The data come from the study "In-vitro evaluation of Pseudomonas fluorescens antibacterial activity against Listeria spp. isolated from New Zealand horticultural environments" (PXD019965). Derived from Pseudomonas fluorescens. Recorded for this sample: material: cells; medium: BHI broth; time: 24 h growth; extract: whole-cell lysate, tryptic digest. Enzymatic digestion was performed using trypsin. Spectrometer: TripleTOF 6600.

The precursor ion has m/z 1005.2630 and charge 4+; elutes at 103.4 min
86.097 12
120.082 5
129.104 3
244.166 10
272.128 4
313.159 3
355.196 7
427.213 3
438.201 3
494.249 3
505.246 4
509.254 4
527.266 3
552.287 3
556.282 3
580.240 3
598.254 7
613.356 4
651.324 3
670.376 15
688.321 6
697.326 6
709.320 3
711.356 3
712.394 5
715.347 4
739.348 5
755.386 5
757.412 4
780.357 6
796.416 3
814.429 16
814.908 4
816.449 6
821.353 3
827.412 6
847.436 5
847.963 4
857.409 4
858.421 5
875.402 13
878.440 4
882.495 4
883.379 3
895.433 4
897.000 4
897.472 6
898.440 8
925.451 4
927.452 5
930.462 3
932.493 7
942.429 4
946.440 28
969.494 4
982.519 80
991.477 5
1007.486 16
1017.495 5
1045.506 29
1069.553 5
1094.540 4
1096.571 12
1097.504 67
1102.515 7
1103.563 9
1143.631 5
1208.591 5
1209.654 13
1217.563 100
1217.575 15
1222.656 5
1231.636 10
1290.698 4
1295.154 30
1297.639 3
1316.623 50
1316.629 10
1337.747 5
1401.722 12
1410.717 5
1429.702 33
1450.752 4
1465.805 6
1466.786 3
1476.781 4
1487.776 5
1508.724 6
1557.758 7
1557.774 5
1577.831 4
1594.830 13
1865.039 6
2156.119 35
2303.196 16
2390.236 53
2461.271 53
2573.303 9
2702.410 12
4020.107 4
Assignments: 244.17 y(2) | 670.38 y(6) | 757.41 y(7) | 814.43 y(8) | 982.52 y(10) | 1096.57 y(11) | 1209.65 y(12) | 1337.75 y(13) | 1465.81 y(14) | 1594.83 y(15) | 897.00 y(17)^2 | 2156.12 y(20) | 2303.20 y(21) | 2390.24 y(22) | 2461.27 y(23) | 1295.15 y(24)^2 | 2702.41 y(25) | 875.40 b(8) | 438.20 b(8)^2 | 946.44 b(9) | 1045.51 b(10) | 1102.52 b(11) | 1217.56 b(12) | 1316.62 b(13) | 1429.70 b(14) | 715.35 b(14)^2 | 1557.76 b(15) | 814.91 b(16)^2 | 858.42 b(17)^2 | 129.10 y(1)-H2O | 355.20 y(3)-H2O | 796.42 y(8)-H2O | 1577.83 y(15)-NH3 | 1069.55 y(20)-H2O^2 | 1401.72 a(14) | 86.10 imm(L/I) | 120.08 imm(F)
Likeliest peptide: FGADARQEAVGDVIQASFYEAVVEQKLNPAGSPSIEPK, probability 99%
Modified residues: none
Molecular formula: C178H277N47O59
Calculated mass: 4017.0120 Da
Mass error: +2.7 ppm
Protein match: Trigger factor (tig, C3JYK1)
Location: 58-95
Protein's organism: Pseudomonas fluorescens
Measured neutral mass: 4017.023 Da